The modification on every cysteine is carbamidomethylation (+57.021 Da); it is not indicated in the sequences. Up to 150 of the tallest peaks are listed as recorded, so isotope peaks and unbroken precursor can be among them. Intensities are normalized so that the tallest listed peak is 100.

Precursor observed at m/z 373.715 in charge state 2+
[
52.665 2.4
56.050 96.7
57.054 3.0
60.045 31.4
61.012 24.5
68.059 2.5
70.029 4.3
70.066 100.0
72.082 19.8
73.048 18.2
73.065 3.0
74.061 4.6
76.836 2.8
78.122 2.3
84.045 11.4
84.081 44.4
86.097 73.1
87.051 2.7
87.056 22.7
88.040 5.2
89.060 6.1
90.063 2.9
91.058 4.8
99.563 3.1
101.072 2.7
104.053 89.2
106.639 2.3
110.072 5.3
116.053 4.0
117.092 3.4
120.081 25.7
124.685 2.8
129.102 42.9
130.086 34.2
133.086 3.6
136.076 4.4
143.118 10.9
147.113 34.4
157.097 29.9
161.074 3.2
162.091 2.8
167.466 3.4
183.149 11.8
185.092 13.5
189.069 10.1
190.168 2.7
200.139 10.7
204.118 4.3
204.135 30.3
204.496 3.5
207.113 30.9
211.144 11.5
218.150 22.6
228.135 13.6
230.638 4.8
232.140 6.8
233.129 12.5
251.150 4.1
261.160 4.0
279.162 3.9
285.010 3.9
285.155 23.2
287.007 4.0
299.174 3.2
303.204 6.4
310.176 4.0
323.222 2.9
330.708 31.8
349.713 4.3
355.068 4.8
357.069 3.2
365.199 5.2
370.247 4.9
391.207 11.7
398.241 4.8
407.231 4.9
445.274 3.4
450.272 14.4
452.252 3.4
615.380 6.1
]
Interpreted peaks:
mz,ion
84.081,Imm-K-NH3
86.097,Imm-L/I
87.056,Imm-N
104.053,Imm-M
129.102,y1-H2O
130.086,y1-NH3
147.113,y1
161.074,a2
189.069,b2
200.139,y2-H2O
218.150,y2
285.155,int(GLN)
365.199,prec-NH3++
398.241,int(GLNI)
445.274,y4
615.380,y6
Proposed sequence: MGLNIAK
Confidence in the match: probable
Mods: none
Calculated monoisotopic mass: 745.4156 Da
Bond coverage: 5 of 6
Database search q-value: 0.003
Order not fixed by the main ion series: N4-I5

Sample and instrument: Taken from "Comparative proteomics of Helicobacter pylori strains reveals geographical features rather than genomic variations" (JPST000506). Experimental condition: organism: Helicobacter pylori. The proteins were cleaved with trypsin.